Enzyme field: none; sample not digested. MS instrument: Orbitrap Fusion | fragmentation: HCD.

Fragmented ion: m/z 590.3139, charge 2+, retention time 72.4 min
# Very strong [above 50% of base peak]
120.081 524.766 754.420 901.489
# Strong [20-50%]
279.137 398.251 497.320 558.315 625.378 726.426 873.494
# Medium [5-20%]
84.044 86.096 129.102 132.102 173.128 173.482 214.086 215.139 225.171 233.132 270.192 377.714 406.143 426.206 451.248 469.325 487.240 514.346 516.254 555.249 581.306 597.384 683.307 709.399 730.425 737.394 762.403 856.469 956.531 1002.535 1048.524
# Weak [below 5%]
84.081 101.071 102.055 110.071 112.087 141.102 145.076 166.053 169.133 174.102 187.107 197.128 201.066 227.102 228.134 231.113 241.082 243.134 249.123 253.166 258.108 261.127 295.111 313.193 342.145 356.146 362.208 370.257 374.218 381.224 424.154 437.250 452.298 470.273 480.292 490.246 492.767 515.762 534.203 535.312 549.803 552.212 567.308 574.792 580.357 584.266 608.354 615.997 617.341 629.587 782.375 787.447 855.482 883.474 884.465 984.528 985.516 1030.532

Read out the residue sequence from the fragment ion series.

From precursor m/z 590.3139 and charge 2+, the neutral mass comes to 1178.613 Da.

Series: y; read from: C-terminus; start: water plus a proton (19.018):
y1 132.102: +113.084 = L/I
y2 279.137: +147.035 = M(+15.99)
y3 426.206: +147.069 = F
y4 555.249: +129.043 = E
y5 683.307: +128.058 = Q
y6 782.375: +99.068 = V
From the final y ion to the full peptide (MH+): 397.25 = a gap, not read here

Stepping through the b ions from the N-terminus, beginning from a proton (1.007):
b2 270.192: +269.185 = a gap that could be L/I + R
b3 398.251: +128.059 = Q
b4 497.320: +99.069 = V
b5 625.378: +128.058 = Q
b6 754.420: +129.042 = E
b7 901.489: +147.069 = F
b8 1048.524: +147.035 = M(+15.99)
Going from the last b ion to the whole peptide (MH+ minus water): 113.09 = L/I

From these steps alone: <gap 269.185>QVQEFM(ox)L. Read L as L or I.

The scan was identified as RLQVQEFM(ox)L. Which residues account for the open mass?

The gap of 269.185 is RL, calculated 269.185.
Peptide mass: 1178.612 Da (calculated).

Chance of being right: 99%
Ions assigned:
84.044  imm E-H2O
86.096  imm L/I
101.071  imm Q
102.055  imm E
112.087  imm R-NH3
120.081  imm F
132.102  y1
215.139  y2-CH4SO
228.134  internal QV
253.166  b2-NH3
258.108  internal QE
261.127  y2-H2O
270.192  b2
279.137  y2
295.111  internal FM(ox)
313.193  b5^2
362.208  y3-CH4SO
370.257  a3
377.714  b6^2
381.224  b3-NH3
398.251  b3
406.143  internal EFM(ox)-H2O
424.154  internal EFM(ox)
426.206  y3
451.248  b7^2
469.325  a4
480.292  b4-NH3
497.320  b4
515.762  b8-H2O^2
516.254  b8-NH3^2
524.766  b8^2
552.212  internal QEFM(ox)
555.249  y4
558.315  p-CH4SO^2
581.306  p-H2O^2
597.384  a5
608.354  b5-NH3
625.378  b5
683.307  y5
726.426  a6
737.394  b6-NH3
754.420  b6
782.375  y6
873.494  a7
883.474  b7-H2O
884.465  b7-NH3
901.489  b7
984.528  b8-CH4SO
1048.524  b8